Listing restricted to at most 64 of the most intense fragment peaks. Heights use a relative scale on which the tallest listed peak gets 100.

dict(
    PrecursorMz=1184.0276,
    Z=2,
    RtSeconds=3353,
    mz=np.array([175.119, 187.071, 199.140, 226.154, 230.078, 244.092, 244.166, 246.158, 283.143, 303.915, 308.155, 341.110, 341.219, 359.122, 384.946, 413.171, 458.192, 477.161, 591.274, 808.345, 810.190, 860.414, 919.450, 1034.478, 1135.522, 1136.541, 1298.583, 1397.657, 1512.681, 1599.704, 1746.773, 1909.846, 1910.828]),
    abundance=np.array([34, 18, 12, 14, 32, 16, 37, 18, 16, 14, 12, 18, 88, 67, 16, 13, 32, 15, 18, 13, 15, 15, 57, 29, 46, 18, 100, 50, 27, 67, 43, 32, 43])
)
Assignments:
* 175.12 = y1 +R
* 246.16 = y2 +A
* 591.27 = y5 +SEE
* 919.45 = y8 +TNL
* 1034.48 = y9 +D
* 1135.52 = y10 +T
* 1298.58 = y11 +Y
* 1397.66 = y12 +V
* 1512.68 = y13 +D
* 1599.70 = y14 +S
* 1746.77 = y15 +F
* 1909.85 = y16 +Y
* 230.08 = b3 +DGG
* 359.12 = b4 +E
* 458.19 = b5 +V
* 341.11 = b4-H2O
* 187.07 = internal GE
* 244.09 = internal GGE
Candidate: DGGEVYFSDVYTDTNLSEEAR, 90%
PTMs: none
Formula: C101H147N25O41
Theoretical neutral mass: 2366.0186 Da
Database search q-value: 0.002

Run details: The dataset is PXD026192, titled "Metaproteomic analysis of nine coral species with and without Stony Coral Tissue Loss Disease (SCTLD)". Sample conditions: organism: Pseudodiploria clivosa; material: coral nubbin (tissue with skeleton). Digestion: trypsin. Spectra were acquired on Orbitrap Fusion Lumos.